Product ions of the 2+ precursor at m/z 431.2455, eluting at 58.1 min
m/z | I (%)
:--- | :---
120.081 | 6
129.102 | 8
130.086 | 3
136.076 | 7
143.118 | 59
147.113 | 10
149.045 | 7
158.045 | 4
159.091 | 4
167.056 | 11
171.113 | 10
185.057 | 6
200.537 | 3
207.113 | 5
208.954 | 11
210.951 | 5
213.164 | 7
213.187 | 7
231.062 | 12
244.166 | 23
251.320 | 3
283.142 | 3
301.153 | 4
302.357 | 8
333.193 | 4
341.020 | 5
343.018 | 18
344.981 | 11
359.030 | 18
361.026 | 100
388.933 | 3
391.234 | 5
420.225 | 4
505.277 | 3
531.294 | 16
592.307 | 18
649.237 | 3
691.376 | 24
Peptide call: GIVSNFPK (99%)
Theoretical neutral mass: 860.4756 Da
Matched intensity: 39%
Bond coverage: 6 of 7
Taxon: Saccharomyces cerevisiae
What each peak is:
* 143.118 = a2
* 691.376 = y6
* 244.166 = y2
* 592.307 = y5
* 171.113 = b2
* 147.113 = y1
* 129.102 = y1-18
* 120.081 = imm(F)
* 391.234 = y3
* 301.153 = internal-VSN
* 283.142 = internal-VSN-18
* 130.086 = y1-17
* 505.277 = y4

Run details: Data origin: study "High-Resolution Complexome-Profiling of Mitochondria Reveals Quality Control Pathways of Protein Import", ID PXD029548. The sample was sourced from Saccharomyces cerevisiae. The protease used was trypsin. Spectra from Orbitrap Exploris 480.